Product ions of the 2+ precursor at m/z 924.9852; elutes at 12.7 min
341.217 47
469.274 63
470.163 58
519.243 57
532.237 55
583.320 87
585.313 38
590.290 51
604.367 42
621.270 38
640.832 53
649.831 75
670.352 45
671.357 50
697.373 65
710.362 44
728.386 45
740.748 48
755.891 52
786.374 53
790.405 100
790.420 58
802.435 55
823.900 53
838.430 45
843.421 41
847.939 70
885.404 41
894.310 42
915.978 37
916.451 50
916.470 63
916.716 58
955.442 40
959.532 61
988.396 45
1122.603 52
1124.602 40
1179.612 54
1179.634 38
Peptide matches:
#1 (cam)-VLAQNSGYDLQETLIK [possible]
Observed mass: 1847.956 Da
Annotated peaks: 341.217 b3+ | 469.274 b4+ | 583.320 b5+ | 670.352 b6+ | 790.405 y14++ | 838.430 y15-NH3++ | 915.978 parent-H2O++ | 916.470 parent-NH3++ | 959.532 y8+ | 1122.603 y9+ | 1179.634 y10+

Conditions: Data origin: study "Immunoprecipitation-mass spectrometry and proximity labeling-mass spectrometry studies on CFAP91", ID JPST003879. The sample derives from Mus musculus. Recorded for this sample: method: nanoLC-MS/MS, timsTOF Pro. Protease for the digest: trypsin.